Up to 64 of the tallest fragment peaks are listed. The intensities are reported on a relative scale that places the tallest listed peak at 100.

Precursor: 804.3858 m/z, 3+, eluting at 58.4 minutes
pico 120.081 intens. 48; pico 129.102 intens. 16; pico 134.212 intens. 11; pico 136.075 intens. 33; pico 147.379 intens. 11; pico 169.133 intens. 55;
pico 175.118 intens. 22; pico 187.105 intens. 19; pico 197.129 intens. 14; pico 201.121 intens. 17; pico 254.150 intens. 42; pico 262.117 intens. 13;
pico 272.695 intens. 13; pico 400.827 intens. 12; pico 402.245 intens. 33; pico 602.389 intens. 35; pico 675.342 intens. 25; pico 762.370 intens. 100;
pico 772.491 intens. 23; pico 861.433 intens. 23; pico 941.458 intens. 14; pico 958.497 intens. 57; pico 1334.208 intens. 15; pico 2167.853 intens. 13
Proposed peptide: ASLFGSFGQLDGDASPVSGTDQVR (90%)
Mods: none | Formula: C103H159N29O38 | Calculated monoisotopic mass: 2410.1401 Da | Explained intensity: 71% | Precursor neutral mass: 2410.136 Da
Explained peaks:
imm. F	120.081
internal-PV-CO	169.133
y1+	175.118
internal-VS	187.105
internal-PV	197.129
internal-SL	201.121
b3-H2O+	254.150
y3+	402.245
y6+	675.342
y7+	762.370
y8+	861.433
y9-NH3+	941.458
y9+	958.497

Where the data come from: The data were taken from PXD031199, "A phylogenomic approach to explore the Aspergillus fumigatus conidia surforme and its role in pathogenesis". The sample: material: conidial surface peptides (trypsin shaving); medium: potato dextrose agar. The protein sample was treated with trypsin for digestion. Source instrument: Q Exactive HF.